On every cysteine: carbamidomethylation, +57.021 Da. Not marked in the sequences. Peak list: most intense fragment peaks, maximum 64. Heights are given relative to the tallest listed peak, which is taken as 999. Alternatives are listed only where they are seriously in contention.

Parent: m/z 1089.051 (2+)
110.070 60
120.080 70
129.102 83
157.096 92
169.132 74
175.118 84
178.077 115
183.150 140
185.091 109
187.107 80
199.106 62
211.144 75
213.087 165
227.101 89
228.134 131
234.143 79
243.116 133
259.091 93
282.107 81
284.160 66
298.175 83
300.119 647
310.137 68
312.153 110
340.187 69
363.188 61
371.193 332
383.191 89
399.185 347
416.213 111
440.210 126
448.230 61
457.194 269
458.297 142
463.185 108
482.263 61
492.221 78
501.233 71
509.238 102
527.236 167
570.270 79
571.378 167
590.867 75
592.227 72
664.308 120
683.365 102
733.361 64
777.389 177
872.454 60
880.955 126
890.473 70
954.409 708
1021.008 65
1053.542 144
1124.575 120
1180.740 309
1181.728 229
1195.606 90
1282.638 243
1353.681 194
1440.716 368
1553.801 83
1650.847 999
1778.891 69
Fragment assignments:
ion	m/z
y1	175.118
y3	448.230
y5	664.308
y6	777.389
y7	890.473
y10	1195.606
y11	1282.638
y12	1353.681
y13	1440.716
y14	1553.801
y15	1650.847
y16	1778.891
b2	185.091
b3	300.119
b4	399.185
b5	527.236
b12	1124.575
y7-H2O	872.454
y16-H2O++	880.955
b3-H2O	282.107
b5-H2O	509.238
a2	157.096
a4	371.193
int PI-CO	183.150
int PI	211.144
int PD	213.087
int VQ	228.134
int PIS	298.175
int PDV	312.153
int PDVQ	440.210
Possible peptides:
* SPDVQPISASAAYILSEICR - 0.99
Modified residues: only the fixed ones; Theoretical neutral mass: 2176.0834 Da; Share of listed intensity explained: 57%; Order not shown by the fragments: S1-P2, S16-E17, I18-C19

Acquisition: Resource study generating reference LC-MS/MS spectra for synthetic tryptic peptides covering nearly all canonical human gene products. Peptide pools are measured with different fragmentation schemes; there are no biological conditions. The sample: run type: standard. Fragmentation technique: HCD. Source: synthetic peptides.